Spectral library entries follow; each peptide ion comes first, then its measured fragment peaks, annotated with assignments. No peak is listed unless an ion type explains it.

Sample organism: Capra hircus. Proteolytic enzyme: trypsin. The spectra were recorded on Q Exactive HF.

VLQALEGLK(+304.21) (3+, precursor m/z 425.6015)
101.071 (316) Imm-Q
102.055 (297) Imm-E
185.165 (278) a2
213.160 (147) b2
226.160 (36) y1(2+)
300.156 (76) int LEG
313.187 (227) int LQA
341.222 (282) b3
384.262 (35) a4
412.256 (186) b4
451.314 (1000) y1
525.340 (31) b5
564.397 (61) y2
621.421 (79) y3
750.467 (28) y4
How sure: 0.99